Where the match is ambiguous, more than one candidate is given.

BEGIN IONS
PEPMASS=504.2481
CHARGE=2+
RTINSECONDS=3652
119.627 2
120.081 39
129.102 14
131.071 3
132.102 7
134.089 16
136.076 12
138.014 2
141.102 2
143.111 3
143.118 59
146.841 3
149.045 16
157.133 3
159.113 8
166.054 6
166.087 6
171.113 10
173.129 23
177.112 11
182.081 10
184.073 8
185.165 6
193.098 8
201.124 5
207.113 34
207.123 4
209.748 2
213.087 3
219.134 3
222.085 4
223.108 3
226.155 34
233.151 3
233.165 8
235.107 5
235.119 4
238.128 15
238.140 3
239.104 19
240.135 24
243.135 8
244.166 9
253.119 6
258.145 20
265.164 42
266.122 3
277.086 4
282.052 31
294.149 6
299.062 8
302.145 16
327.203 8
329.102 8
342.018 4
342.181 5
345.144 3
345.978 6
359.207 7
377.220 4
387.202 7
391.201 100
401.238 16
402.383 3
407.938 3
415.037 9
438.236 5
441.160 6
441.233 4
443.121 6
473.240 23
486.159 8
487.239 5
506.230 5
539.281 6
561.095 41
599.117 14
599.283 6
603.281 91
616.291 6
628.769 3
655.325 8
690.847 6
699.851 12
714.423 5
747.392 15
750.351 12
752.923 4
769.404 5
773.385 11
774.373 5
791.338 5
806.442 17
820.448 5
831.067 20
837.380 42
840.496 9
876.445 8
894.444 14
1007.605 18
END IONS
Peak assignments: 166.054: y(1), 294.149: y(2), 391.201: y(3), 506.230: y(4), 603.281: y(5), 302.145: y(5)^2, 750.351: y(6), 837.380: y(7), 171.113: b(2), 258.145: b(3), 327.203: y(3)-64, 539.281: y(5)-64, 773.385: y(7)-64, 240.135: b(3)-18, 387.202: b(4)-18, 599.283: b(6)-18, 143.118: a(2), 438.236: internal-PDPK, 120.081: imm. F
Putative peptide: GISFPDPKM(ox)
Match probability: 99%
PTMs: oxidation on M9
Theoretical neutral mass: 1006.4794 Da
Error: +2.3 ppm
Cleavages seen: 7 of 8
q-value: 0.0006
Protein: Threonine--tRNA ligase 1, cytoplasmic (TARS1, P26639)
Protein's organism: Homo sapiens
Measured neutral mass: 1006.482 Da
Stretches of unproven order: G1-I2

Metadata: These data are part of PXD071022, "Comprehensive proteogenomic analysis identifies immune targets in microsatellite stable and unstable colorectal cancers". The sample was prepared from Homo sapiens. Sample details: material: primary tumor tissue (colon); clinical group: gastrointestinal stromal tumor; extract: HLA class I peptides (W6/32 immunoprecipitation). Protease: none. The instrument used was Orbitrap Ascend.